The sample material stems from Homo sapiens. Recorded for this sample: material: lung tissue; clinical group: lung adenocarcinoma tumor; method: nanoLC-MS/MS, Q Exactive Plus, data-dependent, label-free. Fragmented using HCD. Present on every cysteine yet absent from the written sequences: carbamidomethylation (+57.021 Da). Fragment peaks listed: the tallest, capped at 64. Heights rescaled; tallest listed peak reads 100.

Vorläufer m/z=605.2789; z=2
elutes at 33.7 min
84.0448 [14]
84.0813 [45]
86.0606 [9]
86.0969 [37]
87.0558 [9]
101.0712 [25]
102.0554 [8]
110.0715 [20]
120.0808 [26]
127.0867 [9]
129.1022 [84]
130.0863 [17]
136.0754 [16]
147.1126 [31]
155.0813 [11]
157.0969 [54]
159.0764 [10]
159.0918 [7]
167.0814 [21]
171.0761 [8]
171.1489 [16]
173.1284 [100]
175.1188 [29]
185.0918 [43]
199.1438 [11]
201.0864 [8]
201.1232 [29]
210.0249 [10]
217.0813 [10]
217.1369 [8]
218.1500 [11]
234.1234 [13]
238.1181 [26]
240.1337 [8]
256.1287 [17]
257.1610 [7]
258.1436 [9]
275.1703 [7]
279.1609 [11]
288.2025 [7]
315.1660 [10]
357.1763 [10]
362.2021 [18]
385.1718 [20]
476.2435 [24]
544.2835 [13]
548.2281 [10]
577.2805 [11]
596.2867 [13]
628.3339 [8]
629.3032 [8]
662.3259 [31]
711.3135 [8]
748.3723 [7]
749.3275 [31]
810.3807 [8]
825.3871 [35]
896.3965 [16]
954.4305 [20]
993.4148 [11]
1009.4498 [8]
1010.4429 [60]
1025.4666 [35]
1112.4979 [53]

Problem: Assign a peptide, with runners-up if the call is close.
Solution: PSAEYWNSQK
How sure: very strong

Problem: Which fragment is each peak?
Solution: 84.0448: imm E-18, 84.0813: imm K-17, 87.0558: imm N, 101.0712: imm Q, 102.0554: imm E, 129.1022: y1-18, 130.0863: y1-17, 136.0754: imm Y, 147.1126: y1, 157.0969: a2, 159.0918: imm W, 167.0814: b2-18, 185.0918: b2, 238.1181: b3-18, 256.1287: b3, 257.1610: y2-18, 258.1436: y2-17, 275.1703: y2, 357.1763: a4, 362.2021: y3, 385.1718: b4, 476.2435: y4, 548.2281: b5, 662.3259: y5, 825.3871: y6, 954.4305: y7, 1025.4666: y8, 1112.4979: y9

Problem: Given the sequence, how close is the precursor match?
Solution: The calculated m/z comes out at 605.2804, for an error of -2.4 ppm.

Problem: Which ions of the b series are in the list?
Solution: b2, b3, b4 and b5.

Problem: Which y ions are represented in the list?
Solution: y1, y2, y3, y4, y5, y6, y7, y8 and y9.